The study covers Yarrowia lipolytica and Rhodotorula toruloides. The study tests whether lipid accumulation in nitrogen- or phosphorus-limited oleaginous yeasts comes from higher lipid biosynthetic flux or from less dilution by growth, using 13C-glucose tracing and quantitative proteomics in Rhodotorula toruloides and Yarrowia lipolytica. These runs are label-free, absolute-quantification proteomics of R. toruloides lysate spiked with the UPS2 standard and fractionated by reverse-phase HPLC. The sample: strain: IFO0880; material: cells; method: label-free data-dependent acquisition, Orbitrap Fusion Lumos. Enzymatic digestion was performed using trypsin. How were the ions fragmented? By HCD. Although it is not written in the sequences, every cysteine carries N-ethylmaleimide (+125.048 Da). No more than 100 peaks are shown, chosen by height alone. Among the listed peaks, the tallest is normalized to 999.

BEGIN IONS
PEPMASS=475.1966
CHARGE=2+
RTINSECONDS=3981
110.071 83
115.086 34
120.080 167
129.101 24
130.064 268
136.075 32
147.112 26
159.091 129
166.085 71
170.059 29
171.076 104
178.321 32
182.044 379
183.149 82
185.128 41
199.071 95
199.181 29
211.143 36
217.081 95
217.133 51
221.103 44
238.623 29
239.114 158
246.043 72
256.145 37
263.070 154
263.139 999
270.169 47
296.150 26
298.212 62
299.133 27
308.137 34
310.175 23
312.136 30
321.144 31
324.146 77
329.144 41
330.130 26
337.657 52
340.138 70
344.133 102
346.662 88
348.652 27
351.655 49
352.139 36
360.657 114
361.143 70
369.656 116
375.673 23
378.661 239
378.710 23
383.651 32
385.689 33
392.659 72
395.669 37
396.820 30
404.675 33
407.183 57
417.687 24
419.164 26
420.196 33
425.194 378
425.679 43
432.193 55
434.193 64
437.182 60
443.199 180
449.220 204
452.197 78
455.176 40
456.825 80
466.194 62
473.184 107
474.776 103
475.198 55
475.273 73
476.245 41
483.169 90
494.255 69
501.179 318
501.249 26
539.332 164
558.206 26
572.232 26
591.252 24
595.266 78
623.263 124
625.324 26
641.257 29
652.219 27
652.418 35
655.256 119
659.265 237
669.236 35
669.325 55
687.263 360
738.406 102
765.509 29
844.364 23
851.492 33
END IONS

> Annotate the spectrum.
166.085 (y1); 263.139 (y2); 449.220 (y3); 417.687 (y6^2+); 263.070 (b2); 501.179 (b4); 687.263 (b5); 344.133 (b5^2+); 392.659 (b6^2+); 669.325 (y5-H2O); 385.689 (y6-CH4SO^2+); 199.071 (b2-CH4SO); 437.182 (b4-CH4SO); 483.169 (b4-H2O); 623.263 (b5-CH4SO); 669.236 (b5-H2O); 383.651 (b6-H2O^2+); 473.184 (a4); 659.265 (a5); 443.199 (p-CH4SO^2+); 466.194 (p-H2O^2+); 475.198 (p^2+); 407.183 (internal-THW-H2O); 425.194 (internal-THW); 572.232 (internal-M(ox)THW); 110.071 (imm. H); 120.080 (imm. F); 159.091 (imm. W)

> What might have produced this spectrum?
DM(ox)THWPF
Probability: 99%
Not ruled out: -